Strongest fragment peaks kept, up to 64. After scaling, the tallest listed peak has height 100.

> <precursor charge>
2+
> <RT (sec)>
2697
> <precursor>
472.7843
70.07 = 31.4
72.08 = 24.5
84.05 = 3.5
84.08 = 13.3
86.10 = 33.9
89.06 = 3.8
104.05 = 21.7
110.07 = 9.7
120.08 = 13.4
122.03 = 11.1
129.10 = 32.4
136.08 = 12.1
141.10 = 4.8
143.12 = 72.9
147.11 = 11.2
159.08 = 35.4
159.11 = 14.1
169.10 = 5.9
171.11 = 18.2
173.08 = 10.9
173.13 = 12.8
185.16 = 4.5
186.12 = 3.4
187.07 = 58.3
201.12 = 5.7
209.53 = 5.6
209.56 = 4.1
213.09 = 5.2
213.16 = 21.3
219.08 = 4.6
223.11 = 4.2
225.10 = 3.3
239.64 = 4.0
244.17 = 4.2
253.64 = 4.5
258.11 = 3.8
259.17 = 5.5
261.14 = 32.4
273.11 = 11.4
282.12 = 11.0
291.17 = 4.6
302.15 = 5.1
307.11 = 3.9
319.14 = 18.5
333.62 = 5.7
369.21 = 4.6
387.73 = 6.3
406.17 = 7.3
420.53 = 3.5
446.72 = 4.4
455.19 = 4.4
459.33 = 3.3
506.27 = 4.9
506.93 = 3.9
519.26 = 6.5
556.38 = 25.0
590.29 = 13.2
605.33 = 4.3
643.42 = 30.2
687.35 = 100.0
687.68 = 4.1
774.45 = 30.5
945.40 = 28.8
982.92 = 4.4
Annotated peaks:
147.11 → y1+
459.33 → y4+
556.38 → y5+
643.42 → y6+
774.45 → y7+
387.73 → y7++
171.11 → b2+
302.15 → b3+
129.10 → y1-H2O+
143.12 → a2+
369.21 → int SPLA
70.07 → Imm-P
84.08 → Imm-K-NH3
86.10 → Imm-L/I
104.05 → Imm-M
First choice: GIMSPLAKK
Match probability: 0.99
PTMs: none; Explained intensity: 37%; Cleavages seen: 5 of 8; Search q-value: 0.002; Precursor neutral mass: 943.554 Da; Order not shown by the fragments: G1-I2, L6-K8
Further peaks fit a co-eluting peptide: DAAPALSHY/2 at m/z 472.73, with b2+ 187.07, b3+ 258.11, y2+ 319.14, y3+ 406.17, y4+ 519.26, y5+ 590.29, y6+ 687.35

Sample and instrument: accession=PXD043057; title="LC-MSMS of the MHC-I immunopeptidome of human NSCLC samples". The sample material stems from Homo sapiens. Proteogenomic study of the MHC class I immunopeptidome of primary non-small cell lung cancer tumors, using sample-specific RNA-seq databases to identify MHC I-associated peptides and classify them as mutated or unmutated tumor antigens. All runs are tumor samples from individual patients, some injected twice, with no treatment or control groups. Conditions of this sample: material: lung tumor tissue; clinical group: non-small cell lung carcinoma; extract: MHC class I immunoprecipitation (W6/32), eluted peptides. Sample preparation did not include digestion with a protease. Instrument for these spectra: orbitrap.